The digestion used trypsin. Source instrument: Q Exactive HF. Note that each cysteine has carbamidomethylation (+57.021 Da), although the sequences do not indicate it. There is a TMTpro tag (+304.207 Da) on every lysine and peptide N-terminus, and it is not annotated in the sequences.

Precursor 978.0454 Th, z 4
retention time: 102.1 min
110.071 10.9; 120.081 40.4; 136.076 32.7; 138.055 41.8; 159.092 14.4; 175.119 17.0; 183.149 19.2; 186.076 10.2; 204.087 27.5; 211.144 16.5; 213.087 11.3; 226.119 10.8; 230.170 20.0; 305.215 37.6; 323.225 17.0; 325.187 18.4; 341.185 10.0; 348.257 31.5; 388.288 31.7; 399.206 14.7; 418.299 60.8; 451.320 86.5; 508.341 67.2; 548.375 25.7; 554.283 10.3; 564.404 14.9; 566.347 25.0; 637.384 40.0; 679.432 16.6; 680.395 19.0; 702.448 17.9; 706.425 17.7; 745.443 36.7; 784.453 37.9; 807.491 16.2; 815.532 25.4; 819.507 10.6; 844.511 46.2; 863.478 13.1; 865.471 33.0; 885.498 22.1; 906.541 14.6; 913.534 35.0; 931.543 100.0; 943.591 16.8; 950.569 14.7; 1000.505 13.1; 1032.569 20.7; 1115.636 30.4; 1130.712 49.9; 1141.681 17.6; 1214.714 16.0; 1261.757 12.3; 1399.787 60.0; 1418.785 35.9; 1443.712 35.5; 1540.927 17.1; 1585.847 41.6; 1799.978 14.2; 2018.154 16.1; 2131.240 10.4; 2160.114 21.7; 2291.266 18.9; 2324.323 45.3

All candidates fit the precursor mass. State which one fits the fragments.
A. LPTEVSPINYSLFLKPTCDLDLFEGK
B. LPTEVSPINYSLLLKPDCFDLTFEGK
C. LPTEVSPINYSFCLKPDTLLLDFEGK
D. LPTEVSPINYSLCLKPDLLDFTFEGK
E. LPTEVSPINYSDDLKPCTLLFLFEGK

Option D.

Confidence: confident
Marked peaks: 120.08 imm(F) | 136.08 imm(Y) | 183.15 int. PI-CO | 211.14 int. PI | 213.09 int. PD | 305.22 intact tag | 325.19 int. PIN | 418.30 b_1+ | 451.32 y_1+ | 508.34 y_2+ | 554.28 int. PDLLD | 637.38 y_3+ | 706.43 int. CLK | 745.44 b_4+ | 784.45 y_4+ | 819.51 int. LCLK | 844.51 b_5+ | 885.50 y_5+ | 913.53 b_6-H2O+ | 931.54 b_6+ | 1032.57 y_6+ | 1141.68 b_8+ | 1418.79 b_10+ | 1585.85 y_11+ | 2018.15 y_12+ | 2131.24 y_13+ | 2291.27 y_14+ | 2324.32 b_15+